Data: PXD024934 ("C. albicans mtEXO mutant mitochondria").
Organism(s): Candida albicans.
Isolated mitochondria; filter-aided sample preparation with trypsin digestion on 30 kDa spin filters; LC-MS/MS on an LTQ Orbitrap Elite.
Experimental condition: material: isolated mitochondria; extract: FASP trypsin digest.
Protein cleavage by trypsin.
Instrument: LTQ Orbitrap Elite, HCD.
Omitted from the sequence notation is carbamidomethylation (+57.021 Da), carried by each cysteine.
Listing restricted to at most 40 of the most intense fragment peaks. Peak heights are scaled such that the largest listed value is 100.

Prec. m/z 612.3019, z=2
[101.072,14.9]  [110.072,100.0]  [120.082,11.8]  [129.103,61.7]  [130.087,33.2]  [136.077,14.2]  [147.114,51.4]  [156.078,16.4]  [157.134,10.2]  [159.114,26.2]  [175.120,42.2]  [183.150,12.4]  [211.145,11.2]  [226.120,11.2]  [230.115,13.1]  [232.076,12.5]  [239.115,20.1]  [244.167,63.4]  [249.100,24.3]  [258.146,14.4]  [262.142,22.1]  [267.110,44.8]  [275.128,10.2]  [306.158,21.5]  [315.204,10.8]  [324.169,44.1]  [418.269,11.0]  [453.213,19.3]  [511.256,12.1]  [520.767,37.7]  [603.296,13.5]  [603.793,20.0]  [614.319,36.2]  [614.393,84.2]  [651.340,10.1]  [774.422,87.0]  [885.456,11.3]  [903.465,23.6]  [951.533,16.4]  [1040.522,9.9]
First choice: QDSNKFELDK [0.90]
Modified residues: none | Formula: C52H82N14O20 | Precursor error: +5.1 ppm | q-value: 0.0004 | Source protein: Uncharacterized protein (CAALFM_C306540CA, A0A1D8PKK7) | Observed mass: 1222.589 Da | Order not shown by the fragments: Q1-K5, F6-L8
Labelled peaks:
mz,ion
129.10,y1-H2O
147.11,y1
130.09,y1-NH3
262.14,y2
603.79,p-NH3++
101.07,a1
603.30,p-H2O++
120.08,Imm-F
651.34,y5